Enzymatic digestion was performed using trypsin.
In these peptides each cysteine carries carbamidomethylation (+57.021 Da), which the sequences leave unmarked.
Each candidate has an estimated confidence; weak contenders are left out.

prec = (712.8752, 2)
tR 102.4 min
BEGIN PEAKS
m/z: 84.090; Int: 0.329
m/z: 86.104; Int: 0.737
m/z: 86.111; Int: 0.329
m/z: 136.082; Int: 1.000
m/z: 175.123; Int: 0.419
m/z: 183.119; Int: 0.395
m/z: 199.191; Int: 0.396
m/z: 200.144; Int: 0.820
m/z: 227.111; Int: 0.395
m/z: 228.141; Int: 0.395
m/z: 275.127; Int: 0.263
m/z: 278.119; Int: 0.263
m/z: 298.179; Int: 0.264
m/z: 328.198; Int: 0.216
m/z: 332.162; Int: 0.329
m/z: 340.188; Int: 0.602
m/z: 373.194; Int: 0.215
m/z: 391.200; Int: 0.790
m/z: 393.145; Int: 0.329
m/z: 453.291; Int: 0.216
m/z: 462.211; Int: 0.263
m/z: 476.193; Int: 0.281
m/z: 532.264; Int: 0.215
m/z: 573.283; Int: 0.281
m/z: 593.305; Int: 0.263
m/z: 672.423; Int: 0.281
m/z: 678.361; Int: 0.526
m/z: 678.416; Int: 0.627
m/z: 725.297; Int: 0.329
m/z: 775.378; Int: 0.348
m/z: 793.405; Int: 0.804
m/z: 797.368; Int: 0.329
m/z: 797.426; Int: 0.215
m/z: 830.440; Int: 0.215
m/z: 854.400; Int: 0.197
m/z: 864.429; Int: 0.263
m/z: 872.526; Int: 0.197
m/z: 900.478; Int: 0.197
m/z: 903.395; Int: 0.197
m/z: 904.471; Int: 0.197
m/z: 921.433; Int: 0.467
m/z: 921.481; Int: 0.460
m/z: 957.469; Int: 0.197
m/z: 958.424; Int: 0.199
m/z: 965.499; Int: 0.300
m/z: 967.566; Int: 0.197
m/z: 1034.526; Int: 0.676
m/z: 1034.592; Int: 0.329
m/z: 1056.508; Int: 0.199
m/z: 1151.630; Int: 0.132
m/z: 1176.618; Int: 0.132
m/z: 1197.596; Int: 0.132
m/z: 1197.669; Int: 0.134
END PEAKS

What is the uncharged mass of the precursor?
First m/z − 1.00728, then × 2: 1423.736 Da.

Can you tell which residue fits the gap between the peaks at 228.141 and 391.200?
Delta = 163.059; match: tyrosine (Y) (residue mass 163.063).

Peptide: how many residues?
The peptide is 12 residues long.

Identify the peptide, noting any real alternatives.
  NLYLQDGGYILR, probability 0.99

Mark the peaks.
175.123 -> y1 | 200.144 -> a2 | 228.141 -> b2 | 278.119 -> internal-GGY | 373.194 -> b3-H2O | 391.200 -> b3 | 393.145 -> internal-DGGY | 678.416 -> y6 | 793.405 -> y7 | 904.471 -> y8-NH3 | 921.481 -> y8 | 1034.592 -> y9 | 1197.596 -> y10

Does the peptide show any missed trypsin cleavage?
Count: 0.